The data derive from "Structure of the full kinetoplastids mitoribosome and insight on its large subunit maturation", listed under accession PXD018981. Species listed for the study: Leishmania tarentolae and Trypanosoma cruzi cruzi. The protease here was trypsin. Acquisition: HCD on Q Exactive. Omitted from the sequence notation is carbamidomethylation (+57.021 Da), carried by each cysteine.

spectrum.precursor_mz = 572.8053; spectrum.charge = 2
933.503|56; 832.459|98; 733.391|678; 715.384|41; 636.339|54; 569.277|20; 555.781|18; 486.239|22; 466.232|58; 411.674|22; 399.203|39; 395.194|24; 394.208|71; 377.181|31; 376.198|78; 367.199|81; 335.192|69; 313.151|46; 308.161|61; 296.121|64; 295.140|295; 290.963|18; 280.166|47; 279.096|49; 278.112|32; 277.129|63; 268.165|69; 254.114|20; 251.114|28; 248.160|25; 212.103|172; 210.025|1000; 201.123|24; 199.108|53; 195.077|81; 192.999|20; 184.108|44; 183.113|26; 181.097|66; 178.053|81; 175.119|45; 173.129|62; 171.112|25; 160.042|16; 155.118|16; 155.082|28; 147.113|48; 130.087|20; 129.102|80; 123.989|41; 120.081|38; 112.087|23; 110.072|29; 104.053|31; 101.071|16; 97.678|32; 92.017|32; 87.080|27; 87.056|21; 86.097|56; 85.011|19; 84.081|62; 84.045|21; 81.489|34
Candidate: NPTVPGLMSTK
ID confidence: secure
Not ruled out: -
Modifications: none
Molecular formula: C49H85N13O16S
Calculated mass: 1143.5958 Da
Cleavages seen: 8 of 10
Neutral mass: 1143.596 Da
Fragment matches:
933.503|56 = y9; 832.459|98 = y8; 733.391|678 = y7; 715.384|41 = y7-H2O; 636.339|54 = y6; 569.277|20 = none; 555.781|18 = none; 486.239|22 = PGLMS internal; 466.232|58 = y4; 411.674|22 = none; 399.203|39 = PGLM internal; 395.194|24 = b4-NH3; 394.208|71 = b4-H2O; 377.181|31 = none; 376.198|78 = none; 367.199|81 = y7(2+); 335.192|69 = y3; 313.151|46 = b3; 308.161|61 = none; 296.121|64 = b3-NH3; 295.140|295 = b3-H2O; 290.963|18 = none; 280.166|47 = none; 279.096|49 = none; 278.112|32 = none; 277.129|63 = none; 268.165|69 = PGL internal; 254.114|20 = none; 251.114|28 = none; 248.160|25 = y2; 212.103|172 = b2; 210.025|1000 = none; 201.123|24 = TV internal; 199.108|53 = PT internal; 195.077|81 = b2-NH3; 192.999|20 = none; 184.108|44 = a2; 183.113|26 = TV-H2O internal; 181.097|66 = PT-H2O internal; 178.053|81 = none; 175.119|45 = none; 173.129|62 = TV-CO internal; 171.112|25 = GL internal; 160.042|16 = none; 155.118|16 = none; 155.082|28 = PG internal; 147.113|48 = y1; 130.087|20 = y1-NH3; 129.102|80 = y1-H2O; 123.989|41 = none; 120.081|38 = none; 112.087|23 = none; 110.072|29 = none; 104.053|31 = Imm-M; 101.071|16 = none; 97.678|32 = none; 92.017|32 = none; 87.080|27 = none; 87.056|21 = a1; 86.097|56 = Imm-L/I; 85.011|19 = none; 84.081|62 = Imm-K-NH3; 84.045|21 = none; 81.489|34 = none